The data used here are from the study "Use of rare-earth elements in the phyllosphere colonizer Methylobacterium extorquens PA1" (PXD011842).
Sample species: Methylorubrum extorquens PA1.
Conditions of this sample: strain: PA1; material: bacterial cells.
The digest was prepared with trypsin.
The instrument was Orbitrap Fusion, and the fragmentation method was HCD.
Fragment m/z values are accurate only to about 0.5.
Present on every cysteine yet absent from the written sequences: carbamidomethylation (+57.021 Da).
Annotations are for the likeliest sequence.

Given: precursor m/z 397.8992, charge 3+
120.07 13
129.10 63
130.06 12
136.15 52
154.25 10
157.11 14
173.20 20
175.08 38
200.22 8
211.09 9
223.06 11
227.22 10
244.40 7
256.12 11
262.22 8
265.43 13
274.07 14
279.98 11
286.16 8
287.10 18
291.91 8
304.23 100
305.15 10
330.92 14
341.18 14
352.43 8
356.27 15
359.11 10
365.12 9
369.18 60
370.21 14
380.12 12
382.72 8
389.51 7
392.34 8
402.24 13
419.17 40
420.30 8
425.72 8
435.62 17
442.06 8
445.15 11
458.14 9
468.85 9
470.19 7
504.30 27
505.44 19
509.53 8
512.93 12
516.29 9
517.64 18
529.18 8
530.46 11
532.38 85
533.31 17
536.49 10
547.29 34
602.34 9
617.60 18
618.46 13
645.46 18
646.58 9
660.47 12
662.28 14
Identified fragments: y1 +R at 175.08, y2 +E at 304.23, y3 +D at 419.17, y4 +K at 547.29, y4²⁺ at 274.07, y5 +L at 660.47, y5²⁺ at 330.92, y7²⁺ +LY at 468.85, b2 +RV at 256.12, b3 +L at 369.18, b4 +Y at 532.38, b5 +L at 645.46, y1-H2O at 157.11, y2-H2O at 286.16, y2-NH3 at 287.10, a1 at 129.10, imm Y at 136.15, b3 iso1 at 370.21, y3 iso1 at 420.30, b4 iso1 at 533.31, b5 iso1 at 646.58
Best match: RVLYLKDER
Probability correct: 0.99
Modified residues: none | Formula: C53H90N16O15 | Calculated mass: 1190.6772 Da | Error: -1.2 ppm | Intensity explained: 57% | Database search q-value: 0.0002